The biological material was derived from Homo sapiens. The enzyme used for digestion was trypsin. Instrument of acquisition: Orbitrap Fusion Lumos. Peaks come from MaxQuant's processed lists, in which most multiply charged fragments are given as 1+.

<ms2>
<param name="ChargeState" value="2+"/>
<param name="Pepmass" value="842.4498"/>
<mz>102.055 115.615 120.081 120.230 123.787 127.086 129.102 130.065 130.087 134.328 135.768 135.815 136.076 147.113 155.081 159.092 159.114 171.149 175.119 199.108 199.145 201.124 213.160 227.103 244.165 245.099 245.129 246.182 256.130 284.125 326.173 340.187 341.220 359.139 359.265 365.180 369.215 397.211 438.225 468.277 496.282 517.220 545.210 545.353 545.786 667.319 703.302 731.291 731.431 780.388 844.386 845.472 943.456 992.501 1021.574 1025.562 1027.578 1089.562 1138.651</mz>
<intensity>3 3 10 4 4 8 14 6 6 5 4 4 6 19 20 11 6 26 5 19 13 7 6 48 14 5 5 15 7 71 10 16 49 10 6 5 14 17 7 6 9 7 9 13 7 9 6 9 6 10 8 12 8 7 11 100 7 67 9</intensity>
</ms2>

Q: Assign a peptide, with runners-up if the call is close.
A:
* VVGPELPM(+15.99)NWWIVK, probability 99%

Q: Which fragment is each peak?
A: 1025.562 -> y8-CH4SO; 284.125 -> GPE internal; 1089.562 -> y8; 171.149 -> a2; 147.113 -> y1; 397.211 -> GPEL internal; 340.187 -> PEL internal; 246.182 -> y2; 129.102 -> y1-H2O; 199.145 -> b2; 545.353 -> y4; 845.472 -> y6; 159.092 -> immonium W; 359.139 -> PM(+15.99)N internal; 1138.651 -> y9-CH4SO; 844.386 -> PM(+15.99)NWWI internal; 992.501 -> y7; 731.431 -> y5; 359.265 -> y3; 130.087 -> y1-NH3; 102.055 -> immonium E